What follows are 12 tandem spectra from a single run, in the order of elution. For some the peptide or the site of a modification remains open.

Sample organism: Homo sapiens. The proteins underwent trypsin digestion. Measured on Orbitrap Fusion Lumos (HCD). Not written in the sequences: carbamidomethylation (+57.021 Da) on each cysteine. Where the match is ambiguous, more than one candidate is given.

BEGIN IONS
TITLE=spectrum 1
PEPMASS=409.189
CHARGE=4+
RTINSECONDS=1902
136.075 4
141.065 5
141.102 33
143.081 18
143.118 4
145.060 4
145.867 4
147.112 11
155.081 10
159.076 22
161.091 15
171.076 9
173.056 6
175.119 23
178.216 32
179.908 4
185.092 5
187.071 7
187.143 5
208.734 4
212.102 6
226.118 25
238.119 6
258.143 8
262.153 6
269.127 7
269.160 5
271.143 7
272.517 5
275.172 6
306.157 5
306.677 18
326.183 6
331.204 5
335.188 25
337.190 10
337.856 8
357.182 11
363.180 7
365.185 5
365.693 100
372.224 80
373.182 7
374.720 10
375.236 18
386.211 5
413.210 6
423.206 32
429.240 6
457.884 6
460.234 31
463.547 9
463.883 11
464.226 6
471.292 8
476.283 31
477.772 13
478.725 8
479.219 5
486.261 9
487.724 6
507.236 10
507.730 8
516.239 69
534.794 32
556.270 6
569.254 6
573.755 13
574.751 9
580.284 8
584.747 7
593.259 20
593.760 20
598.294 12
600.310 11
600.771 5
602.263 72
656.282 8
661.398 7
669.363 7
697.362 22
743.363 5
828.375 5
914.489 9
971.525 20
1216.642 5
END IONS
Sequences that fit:
1. STK(+114.04)GDGEDNRPGMR - 99%
Matched intensity: 44%; Cleavages seen: 10 of 13; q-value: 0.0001
Annotated peaks:
175.119 → y1 +R
306.157 → y2 +M
363.180 → y3 +G
460.234 → y4 +P
365.693 → y6 2+ +NR
423.206 → y7 2+ +D
487.724 → y8 2+ +E
516.239 → y9 2+ +G
573.755 → y10 2+ +D
602.263 → y11 2+ +G
357.182 → y6-NH3 2+
828.375 → y7-NH3
478.725 → y8-H2O 2+
479.219 → y8-NH3 2+
507.236 → y9-H2O 2+
507.730 → y9-NH3 2+
593.259 → y11-H2O 2+
171.076 → b2-H2O
413.210 → b3-H2O
656.282 → b12-NH3 2+
161.091 → a2
145.060 → internal-GD-CO
155.081 → internal-PG
159.076 → internal-GE-CO
173.056 → internal-GD
187.071 → internal-GE
593.760 → y11-H2O 2+ M+1

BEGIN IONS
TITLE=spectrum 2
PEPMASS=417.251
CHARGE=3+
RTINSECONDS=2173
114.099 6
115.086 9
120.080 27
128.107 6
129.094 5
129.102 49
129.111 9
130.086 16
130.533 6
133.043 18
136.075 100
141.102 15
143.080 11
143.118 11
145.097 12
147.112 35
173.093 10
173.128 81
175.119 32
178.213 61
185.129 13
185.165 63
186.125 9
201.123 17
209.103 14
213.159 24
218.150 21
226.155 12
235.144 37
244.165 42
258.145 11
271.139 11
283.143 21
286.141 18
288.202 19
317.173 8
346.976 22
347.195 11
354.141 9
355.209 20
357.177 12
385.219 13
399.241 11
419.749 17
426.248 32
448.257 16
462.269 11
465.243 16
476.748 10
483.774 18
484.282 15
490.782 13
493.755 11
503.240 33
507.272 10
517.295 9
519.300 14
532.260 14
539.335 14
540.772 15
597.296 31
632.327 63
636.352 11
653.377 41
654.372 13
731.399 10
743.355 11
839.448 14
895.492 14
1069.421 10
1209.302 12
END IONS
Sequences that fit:
1. VLAAK(+114.04)NIAHAK - 99%
Matched intensity: 28%; Cleavages seen: 9 of 10; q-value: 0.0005
Annotated peaks:
147.112 → y1 +K
218.150 → y2 +A
355.209 → y3 +H
426.248 → y4 +A
539.335 → y5 +I
653.377 → y6 +N
448.257 → y7 2+ +K(+114.04)
483.774 → y8 2+ +A
519.300 → y9 2+ +A
213.159 → b2 +VL
129.102 → y1-H2O
130.086 → y1-NH3
201.123 → y2-NH3
636.352 → y6-NH3
185.165 → a2
385.219 → internal-AAK(+114.04)

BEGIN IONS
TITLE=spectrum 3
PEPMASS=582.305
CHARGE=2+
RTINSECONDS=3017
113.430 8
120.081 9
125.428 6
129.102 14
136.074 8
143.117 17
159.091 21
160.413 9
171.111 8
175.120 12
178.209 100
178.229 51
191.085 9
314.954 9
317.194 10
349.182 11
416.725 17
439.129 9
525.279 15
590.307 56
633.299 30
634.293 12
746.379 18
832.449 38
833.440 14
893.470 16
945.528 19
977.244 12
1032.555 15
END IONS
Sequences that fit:
1. MSLK(+114.04)CLAAR - 99%
Matched intensity: 31%; Cleavages seen: 6 of 8; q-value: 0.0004
Annotated peaks:
175.120 → y1 +R
317.194 → y3 +AA
590.307 → y5 +CL
832.449 → y6 +K(+114.04)
416.725 → y6 2+
945.528 → y7 +L
1032.555 → y8 +S
191.085 → a2

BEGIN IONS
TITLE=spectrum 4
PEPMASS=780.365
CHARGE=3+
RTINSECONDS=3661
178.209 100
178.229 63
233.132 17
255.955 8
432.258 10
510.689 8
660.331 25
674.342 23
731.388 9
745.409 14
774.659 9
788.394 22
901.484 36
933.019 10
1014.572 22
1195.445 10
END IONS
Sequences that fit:
1. M(+15.99)LGETCADCGTILLQDK(+114.04)QR - 60%
Annotated peaks:
660.331 → y4
788.394 → y5 +Q
901.484 → y6 +L
1014.572 → y7 +L
233.132 → a2

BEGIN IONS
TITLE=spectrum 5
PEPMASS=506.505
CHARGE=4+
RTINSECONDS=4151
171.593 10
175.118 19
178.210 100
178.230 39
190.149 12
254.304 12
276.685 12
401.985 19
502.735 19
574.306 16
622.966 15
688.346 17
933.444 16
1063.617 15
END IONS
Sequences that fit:
1. GIAAGMK(+114.04)YLANMNYVHR - 90%
Matched intensity: 22%; Cleavages seen: 4 of 16; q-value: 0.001
Annotated peaks:
175.118 → y1 +R
574.306 → y4 +YVH
688.346 → y5 +N
502.735 → y8 2+ +ANM

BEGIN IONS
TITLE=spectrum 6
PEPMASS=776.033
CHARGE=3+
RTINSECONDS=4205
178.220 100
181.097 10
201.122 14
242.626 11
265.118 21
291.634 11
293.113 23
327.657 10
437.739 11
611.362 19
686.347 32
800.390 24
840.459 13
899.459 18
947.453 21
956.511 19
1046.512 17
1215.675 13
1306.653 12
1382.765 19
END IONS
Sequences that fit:
1. YEIDTGEETK(+114.04)FVNPEDVAR - 90%
Matched intensity: 28%; Cleavages seen: 4 of 18; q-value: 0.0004
Annotated peaks:
686.347 → y6
800.390 → y7 +N
899.459 → y8 +V
293.113 → b2 +YE
265.118 → a2

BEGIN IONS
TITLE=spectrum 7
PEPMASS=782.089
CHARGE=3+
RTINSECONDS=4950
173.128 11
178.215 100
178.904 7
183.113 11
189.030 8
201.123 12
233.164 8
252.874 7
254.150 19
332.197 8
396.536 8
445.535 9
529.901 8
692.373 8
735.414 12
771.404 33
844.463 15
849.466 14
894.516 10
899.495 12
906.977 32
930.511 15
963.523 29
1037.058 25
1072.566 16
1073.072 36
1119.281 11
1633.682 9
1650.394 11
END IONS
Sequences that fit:
1. VTAFLDDLSQK(+114.04)LKPLGEAER - 85%
Matched intensity: 53%; Cleavages seen: 8 of 19; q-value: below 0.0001
Annotated peaks:
771.404 → y7
899.495 → y8 +K
735.414 → y12 2+
849.466 → y14 2+ +DL
906.977 → y15 2+ +D
963.523 → y16 2+ +L
1037.058 → y17 2+ +F
1072.566 → y18 2+ +A
201.123 → b2 +VT
183.113 → b2-H2O
254.150 → b3-H2O
173.128 → a2
332.197 → internal-AFL
1073.072 → y18 2+ M+1

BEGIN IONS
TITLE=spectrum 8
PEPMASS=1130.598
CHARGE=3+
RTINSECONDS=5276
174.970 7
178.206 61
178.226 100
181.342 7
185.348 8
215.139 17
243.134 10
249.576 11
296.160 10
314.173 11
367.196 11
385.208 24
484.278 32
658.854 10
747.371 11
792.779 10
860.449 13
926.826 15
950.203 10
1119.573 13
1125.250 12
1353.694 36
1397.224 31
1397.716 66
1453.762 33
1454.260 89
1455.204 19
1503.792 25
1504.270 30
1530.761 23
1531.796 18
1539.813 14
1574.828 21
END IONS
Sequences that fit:
1. EIAAVISPELEHLDKTLPTMNNLISQDK(+114.04)R - 90%
Matched intensity: 53%; Cleavages seen: 10 of 28; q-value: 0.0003
Annotated peaks:
747.371 → y5
860.449 → y6 +I
1530.761 → y12
1119.573 → y18 2+
1353.694 → y22 2+
1397.224 → y23 2+ +S
1453.762 → y24 2+ +I
243.134 → b2 +EI
314.173 → b3 +A
385.208 → b4 +A
484.278 → b5 +V
296.160 → b3-H2O
367.196 → b4-H2O
215.139 → a2
1397.716 → y23 2+ M+1
1454.260 → y24 2+ M+1

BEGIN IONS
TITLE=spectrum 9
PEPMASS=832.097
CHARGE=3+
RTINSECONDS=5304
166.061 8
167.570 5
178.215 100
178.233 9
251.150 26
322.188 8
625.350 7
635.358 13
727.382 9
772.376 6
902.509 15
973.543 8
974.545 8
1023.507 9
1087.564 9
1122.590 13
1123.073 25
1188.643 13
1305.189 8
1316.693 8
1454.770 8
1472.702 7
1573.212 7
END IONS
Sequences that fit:
1. LHAWFSWLHQSQAGPLPLSYR - 90%
Matched intensity: 40%; Cleavages seen: 8 of 20; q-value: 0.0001
Annotated peaks:
635.358 → y5
902.509 → y8 +GPL
973.543 → y9 +A
1188.643 → y11 +SQ
1316.693 → y12 +Q
727.382 → y13 2+ +H
1122.590 → y19 2+
251.150 → b2 +LH
322.188 → b3 +A
1023.507 → b8-H2O
974.545 → y9 M+1

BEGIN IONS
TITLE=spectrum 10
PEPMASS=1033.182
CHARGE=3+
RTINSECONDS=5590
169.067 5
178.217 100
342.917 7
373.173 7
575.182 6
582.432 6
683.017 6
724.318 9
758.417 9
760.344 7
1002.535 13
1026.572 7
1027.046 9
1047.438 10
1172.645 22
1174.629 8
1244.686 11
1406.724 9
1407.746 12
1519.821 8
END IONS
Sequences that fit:
1. TVDGMQQEGTPYTGILYAGIMLTK(+114.04)NGPK - 85%
Matched intensity: 31%; Cleavages seen: 8 of 27; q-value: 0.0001
Annotated peaks:
758.417 → y6
1002.535 → y8 +ML
1172.645 → y10 +GI
1406.724 → y12 +YA
1519.821 → y13 +L
373.173 → b4
760.344 → b7 +MQQ
1047.438 → b10 +EGT

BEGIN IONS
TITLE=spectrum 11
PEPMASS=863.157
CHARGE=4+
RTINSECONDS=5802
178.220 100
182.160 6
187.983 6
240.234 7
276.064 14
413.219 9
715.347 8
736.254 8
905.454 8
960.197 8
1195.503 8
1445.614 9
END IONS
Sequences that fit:
1. DCTVEMPILK(+114.04)DVATVAFCDAQSTQEIHEK - 60%
Annotated peaks:
413.219 → y3 +HEK
1445.614 → y12
905.454 → y23 3+
276.064 → b2 +DC
736.254 → b6

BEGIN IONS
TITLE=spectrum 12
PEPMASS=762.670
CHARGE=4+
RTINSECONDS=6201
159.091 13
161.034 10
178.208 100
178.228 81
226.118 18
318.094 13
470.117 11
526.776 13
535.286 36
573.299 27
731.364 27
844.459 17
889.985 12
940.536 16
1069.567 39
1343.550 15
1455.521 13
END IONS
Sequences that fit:
1. NADK(+114.04)VLELMNKLLSPVVPQISAPQSNK - 45%
2. NADKVLELMNK(+114.04)LLSPVVPQISAPQSNK - 15%
These differ only in where the modification sits.
Annotated peaks (top candidate):
573.299 → y5
731.364 → y7 +SA
844.459 → y8 +I
1069.567 → y10 +PQ
535.286 → y10 2+
940.536 → b16 2+
526.776 → y10-NH3 2+